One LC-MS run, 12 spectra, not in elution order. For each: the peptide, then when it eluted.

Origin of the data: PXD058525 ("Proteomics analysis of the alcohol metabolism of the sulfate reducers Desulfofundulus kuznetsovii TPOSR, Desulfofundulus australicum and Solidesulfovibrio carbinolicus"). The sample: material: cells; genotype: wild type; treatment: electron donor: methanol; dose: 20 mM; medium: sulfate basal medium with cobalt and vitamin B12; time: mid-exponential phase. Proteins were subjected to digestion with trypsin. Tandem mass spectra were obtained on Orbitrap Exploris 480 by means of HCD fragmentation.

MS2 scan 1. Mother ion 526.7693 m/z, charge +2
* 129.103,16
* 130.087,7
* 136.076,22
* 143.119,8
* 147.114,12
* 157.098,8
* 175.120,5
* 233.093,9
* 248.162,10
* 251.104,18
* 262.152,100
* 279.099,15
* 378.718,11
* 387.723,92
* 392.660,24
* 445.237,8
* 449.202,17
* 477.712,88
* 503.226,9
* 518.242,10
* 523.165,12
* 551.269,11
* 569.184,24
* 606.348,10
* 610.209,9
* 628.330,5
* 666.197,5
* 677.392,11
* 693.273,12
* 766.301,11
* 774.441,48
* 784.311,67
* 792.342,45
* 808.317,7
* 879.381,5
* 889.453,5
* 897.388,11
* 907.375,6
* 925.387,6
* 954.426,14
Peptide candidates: {"YDPATKETK": 0.99}
Ions assigned:
ion	m/z
y1	147.114
y2	248.162
y5	606.348
y6	677.392
y7	774.441
y7 2+	387.723
y8 2+	445.237
b2	279.099
y1-H2O	129.103
y1-NH3	130.087
y7-H2O 2+	378.718
a2	251.104
PATKET internal	628.330
imm(Y)	136.076
Elution time: 7.4 minutes

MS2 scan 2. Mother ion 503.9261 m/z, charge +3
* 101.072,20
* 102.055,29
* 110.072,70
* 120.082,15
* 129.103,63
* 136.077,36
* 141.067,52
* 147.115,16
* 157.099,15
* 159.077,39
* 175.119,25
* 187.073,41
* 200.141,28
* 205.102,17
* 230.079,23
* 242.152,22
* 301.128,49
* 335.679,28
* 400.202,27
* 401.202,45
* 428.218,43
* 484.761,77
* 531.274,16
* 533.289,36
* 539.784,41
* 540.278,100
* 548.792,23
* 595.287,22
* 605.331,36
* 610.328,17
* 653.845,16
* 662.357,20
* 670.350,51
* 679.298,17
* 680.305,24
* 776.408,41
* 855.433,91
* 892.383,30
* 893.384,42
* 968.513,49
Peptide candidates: {"ADNLQLGQHMNIR": 0.99}
Ions assigned:
ion	m/z
y1	175.119
y4	533.289
y5	670.350
y5 2+	335.679
y7	855.433
y7 2+	428.218
y8	968.513
y8 2+	484.761
y9 2+	548.792
y10 2+	605.331
y11 2+	662.357
b2	187.073
y9-NH3 2+	540.278
y11-NH3 2+	653.845
a2	159.077
DN internal	230.079
LQ internal	242.152
imm(Q)	101.072
imm(H)	110.072
Elution time: 21.9 minutes

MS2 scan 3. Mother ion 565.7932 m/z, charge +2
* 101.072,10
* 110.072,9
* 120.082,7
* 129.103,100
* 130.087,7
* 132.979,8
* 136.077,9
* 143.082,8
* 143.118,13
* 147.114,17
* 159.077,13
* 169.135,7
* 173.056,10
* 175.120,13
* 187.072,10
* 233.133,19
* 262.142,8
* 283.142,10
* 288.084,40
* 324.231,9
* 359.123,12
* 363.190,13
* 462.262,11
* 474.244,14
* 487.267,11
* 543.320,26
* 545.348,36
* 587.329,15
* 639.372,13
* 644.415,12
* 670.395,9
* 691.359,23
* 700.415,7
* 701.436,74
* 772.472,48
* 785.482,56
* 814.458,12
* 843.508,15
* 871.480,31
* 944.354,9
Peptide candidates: {"DGDAAGVSIAVR": 0.90}
Ions assigned:
ion	m/z
y1	175.120
y5	545.348
y6	644.415
y7	701.436
y8	772.472
y9	843.508
b2	173.056
b3	288.084
b4	359.123
Probably co-isolated: M[Oxidation]LGNLINQGR, 2+, precursor 566.30. Ions: y4 474.244, y5 587.329, y6 700.415, y7 814.458, y8 871.480
Elution time: 21.3 minutes

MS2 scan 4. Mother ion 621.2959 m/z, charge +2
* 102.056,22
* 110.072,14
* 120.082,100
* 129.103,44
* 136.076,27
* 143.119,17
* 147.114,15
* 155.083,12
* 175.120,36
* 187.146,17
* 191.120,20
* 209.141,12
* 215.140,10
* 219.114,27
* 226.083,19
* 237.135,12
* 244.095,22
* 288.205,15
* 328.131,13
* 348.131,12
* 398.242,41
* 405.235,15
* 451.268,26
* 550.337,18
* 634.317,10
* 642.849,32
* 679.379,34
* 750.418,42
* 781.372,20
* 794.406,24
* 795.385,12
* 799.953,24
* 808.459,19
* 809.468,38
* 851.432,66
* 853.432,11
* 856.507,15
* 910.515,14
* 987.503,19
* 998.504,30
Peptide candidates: {"ENFGDEVYLR": 0.99}
Ions assigned:
ion	m/z
y1	175.120
y2	288.205
y3	451.268
y4	550.337
y5	679.379
y6	794.406
y7	851.432
y8	998.504
b2	244.095
b2-H2O	226.083
a1	102.056
imm(F)	120.082
imm(Y)	136.076
Elution time: 28.0 minutes

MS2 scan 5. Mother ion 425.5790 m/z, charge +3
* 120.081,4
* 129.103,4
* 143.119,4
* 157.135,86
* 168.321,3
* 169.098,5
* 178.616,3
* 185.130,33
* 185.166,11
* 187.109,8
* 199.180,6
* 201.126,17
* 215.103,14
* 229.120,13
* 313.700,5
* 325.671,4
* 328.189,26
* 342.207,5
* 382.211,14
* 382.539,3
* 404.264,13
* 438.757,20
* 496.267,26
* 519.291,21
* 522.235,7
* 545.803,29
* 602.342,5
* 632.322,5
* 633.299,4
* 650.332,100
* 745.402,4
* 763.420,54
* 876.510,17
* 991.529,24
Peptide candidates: {"ALVDLIMDRTK": 0.99}
Ions assigned:
ion	m/z
y3	404.264
y4	519.291
y5	650.332
y5 2+	325.671
y6	763.420
y6 2+	382.211
y7	876.510
y7 2+	438.757
y8	991.529
y8 2+	496.267
y9 2+	545.803
y10 2+	602.342
b2	185.130
y1-H2O	129.103
y5-H2O	632.322
y5-NH3	633.299
y6-H2O	745.402
a2	157.135
VD-CO internal	187.109
DL-CO internal	201.126
VD internal	215.103
DL internal	229.120
LVD internal	328.189
DLI internal	342.207
Elution time: 32.7 minutes

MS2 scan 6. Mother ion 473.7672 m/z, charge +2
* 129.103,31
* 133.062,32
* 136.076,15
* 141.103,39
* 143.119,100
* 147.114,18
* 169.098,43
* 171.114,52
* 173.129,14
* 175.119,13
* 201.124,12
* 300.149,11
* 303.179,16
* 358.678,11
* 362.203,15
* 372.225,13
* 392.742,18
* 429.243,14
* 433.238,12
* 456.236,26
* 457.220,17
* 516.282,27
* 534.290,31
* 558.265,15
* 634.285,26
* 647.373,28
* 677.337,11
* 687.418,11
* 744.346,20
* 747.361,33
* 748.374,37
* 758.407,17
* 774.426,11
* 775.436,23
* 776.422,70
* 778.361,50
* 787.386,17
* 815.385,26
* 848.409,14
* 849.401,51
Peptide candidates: {"AVELTASQK": 0.99}
Ions assigned:
ion	m/z
y1	147.114
y3	362.203
y4	433.238
y5	534.290
y6	647.373
y7	776.422
b2	171.114
y1-H2O	129.103
y5-H2O	516.282
y7-H2O	758.407
y8-H2O 2+	429.243
a2	143.119
Elution time: 12.1 minutes

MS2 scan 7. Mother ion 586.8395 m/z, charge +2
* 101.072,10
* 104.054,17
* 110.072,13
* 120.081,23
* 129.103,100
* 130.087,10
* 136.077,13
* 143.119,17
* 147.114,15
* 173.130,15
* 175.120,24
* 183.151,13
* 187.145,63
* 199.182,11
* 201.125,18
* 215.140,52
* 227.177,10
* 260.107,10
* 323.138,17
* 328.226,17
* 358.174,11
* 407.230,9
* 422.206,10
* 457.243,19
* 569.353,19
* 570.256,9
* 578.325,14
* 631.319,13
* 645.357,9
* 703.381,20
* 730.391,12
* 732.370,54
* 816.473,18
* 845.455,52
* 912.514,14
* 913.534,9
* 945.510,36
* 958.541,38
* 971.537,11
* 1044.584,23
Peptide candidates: {"TLLLTQNVDR": 0.99}
Ions assigned:
ion	m/z
y1	175.120
y5	631.319
y6	732.370
y7	845.455
y8	958.541
b2	215.140
b3	328.226
y6-NH3 2+	358.174
a2	187.145
precursor-NH3 2+	578.325
LTQN internal	457.243
imm(Q)	101.072
Elution time: 24.4 minutes

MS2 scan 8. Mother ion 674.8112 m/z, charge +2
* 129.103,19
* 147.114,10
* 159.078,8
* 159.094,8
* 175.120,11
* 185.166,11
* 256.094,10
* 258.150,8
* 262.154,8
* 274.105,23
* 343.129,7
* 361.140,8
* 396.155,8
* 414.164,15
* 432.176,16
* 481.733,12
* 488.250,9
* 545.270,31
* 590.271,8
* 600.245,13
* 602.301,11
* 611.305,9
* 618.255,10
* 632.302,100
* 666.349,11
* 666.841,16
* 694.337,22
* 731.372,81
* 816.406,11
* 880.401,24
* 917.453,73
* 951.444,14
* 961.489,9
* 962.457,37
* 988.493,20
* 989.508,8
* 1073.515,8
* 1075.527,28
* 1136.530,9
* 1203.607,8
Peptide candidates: {"TGDSAWVSGPESR": 0.99}
Ions assigned:
ion	m/z
y1	175.120
y2	262.154
y4	488.250
y5	545.270
y6	632.302
y7	731.372
y8	917.453
y9	988.493
y10	1075.527
b2	159.078
b3	274.105
b4	361.140
b5	432.176
b6	618.255
b3-H2O	256.094
b4-H2O	343.129
b5-H2O	414.164
b6-H2O	600.245
imm(W)	159.094
Elution time: 20.3 minutes

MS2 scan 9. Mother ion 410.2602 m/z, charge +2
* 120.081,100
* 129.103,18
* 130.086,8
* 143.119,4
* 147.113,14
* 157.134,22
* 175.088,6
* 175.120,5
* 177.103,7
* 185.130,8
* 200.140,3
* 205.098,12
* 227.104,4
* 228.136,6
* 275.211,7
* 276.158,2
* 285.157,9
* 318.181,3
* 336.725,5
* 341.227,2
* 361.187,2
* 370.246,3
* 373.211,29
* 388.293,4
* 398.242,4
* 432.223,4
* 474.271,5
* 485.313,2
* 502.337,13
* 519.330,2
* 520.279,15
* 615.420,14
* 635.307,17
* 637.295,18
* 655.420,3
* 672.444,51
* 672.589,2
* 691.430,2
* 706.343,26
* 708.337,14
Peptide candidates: {"FGLNIKK": 0.99}
Ions assigned:
ion	m/z
y1	147.113
y2	275.211
y3	388.293
y4	502.337
y5	615.420
y6	672.444
y6 2+	336.725
b2	205.098
b3	318.181
b4	432.223
y1-H2O	129.103
y1-NH3	130.086
y4-NH3	485.313
y6-NH3	655.420
a2	177.103
LN-CO internal	200.140
LN internal	228.136
GLN internal	285.157
GLNI internal	398.242
imm(F)	120.081
Probably co-isolated: LADFPEK, 2+, precursor 410.22. Ions: b2 185.130, y2 276.158, y3 373.211, y4 520.279, y5 635.307, y6 706.343
Elution time: 17.3 minutes

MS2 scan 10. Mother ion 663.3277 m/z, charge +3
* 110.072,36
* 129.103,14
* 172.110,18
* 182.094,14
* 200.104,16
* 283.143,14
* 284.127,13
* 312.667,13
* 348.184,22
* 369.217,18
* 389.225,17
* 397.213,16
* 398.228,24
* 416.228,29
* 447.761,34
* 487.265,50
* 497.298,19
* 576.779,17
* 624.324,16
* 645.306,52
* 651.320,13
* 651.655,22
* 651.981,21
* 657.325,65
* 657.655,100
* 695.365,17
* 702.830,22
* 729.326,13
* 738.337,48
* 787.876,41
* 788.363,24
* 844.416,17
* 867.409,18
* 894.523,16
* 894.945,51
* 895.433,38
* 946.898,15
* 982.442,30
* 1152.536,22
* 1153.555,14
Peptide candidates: {"QATLVADHGIDGDAHAGSPR": 0.99}
Ions assigned:
ion	m/z
y4	416.228
y5	487.265
y6	624.324
y6 2+	312.667
y7	695.365
y7 2+	348.184
y9	867.409
y10	982.442
y12	1152.536
y12 2+	576.779
y13 2+	645.306
y14 2+	702.830
y15 2+	738.337
y16 2+	787.876
y17 2+	844.416
y18 2+	894.945
b2	200.104
y15-H2O 2+	729.326
b2-H2O	182.094
b3-H2O	283.143
b3-NH3	284.127
b4-NH3	397.213
a2	172.110
precursor-H2O 3+	657.325
precursor-NH3 3+	657.655
imm(H)	110.072
Elution time: 15.2 minutes

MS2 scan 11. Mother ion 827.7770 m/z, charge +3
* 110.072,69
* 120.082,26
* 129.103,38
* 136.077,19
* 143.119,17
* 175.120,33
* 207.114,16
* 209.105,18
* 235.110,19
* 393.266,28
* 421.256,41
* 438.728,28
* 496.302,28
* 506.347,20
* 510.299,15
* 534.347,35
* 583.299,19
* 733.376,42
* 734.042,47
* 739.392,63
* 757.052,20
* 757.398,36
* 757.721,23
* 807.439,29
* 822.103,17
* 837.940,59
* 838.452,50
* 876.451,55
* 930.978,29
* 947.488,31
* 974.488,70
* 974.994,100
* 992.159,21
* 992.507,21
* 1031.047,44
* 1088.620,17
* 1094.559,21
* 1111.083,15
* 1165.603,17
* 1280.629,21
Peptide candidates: {"VLAHLSGEPALLDAFAHGADIHAR": 0.99}
Ions assigned:
ion	m/z
y1	175.120
y4	496.302
y7	739.392
y8	876.451
y8 2+	438.728
y9	947.488
y10	1094.559
y11	1165.603
y11 2+	583.299
y12	1280.629
y16 2+	837.940
y18 2+	930.978
y19 2+	974.488
y20 2+	1031.047
y21 3+	733.376
b4	421.256
b5	534.347
b8	807.439
b11	1088.620
a4	393.266
a5	506.347
precursor-NH3 3+	822.103
AH internal	209.105
PALLD internal	510.299
imm(H)	110.072
imm(F)	120.082
y19 2+ 13C	974.994
Elution time: 33.3 minutes

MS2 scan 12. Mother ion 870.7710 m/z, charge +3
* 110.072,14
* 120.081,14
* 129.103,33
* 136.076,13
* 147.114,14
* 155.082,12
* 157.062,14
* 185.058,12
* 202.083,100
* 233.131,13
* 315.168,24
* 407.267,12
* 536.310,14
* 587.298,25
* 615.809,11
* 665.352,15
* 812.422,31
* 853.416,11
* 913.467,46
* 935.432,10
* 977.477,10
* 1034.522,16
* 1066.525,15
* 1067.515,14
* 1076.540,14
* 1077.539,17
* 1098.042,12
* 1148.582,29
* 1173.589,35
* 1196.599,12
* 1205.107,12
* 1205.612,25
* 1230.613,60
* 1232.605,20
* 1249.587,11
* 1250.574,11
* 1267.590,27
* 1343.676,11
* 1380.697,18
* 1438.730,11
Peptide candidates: {"SNLTELQAHDSAIGPYTFEEFLK": 0.99}
Ions assigned:
ion	m/z
y1	147.114
y3	407.267
y4	536.310
y5	665.352
y6	812.422
y7	913.467
y8	1076.540
y9	1173.589
y9 2+	587.298
y10	1230.613
y10 2+	615.809
y19 2+	1098.042
y21 2+	1205.107
b2	202.083
b3	315.168
b12	1267.590
b13	1380.697
b22 2+	1232.605
y1-H2O	129.103
y21-NH3 2+	1196.599
b2-NH3	185.058
b9-NH3	977.477
b12-H2O	1249.587
b12-NH3	1250.574
GP internal	155.082
imm(H)	110.072
imm(F)	120.081
imm(Y)	136.076
y8 13C	1077.539
y21 2+ 13C	1205.612
Elution time: 43.1 minutes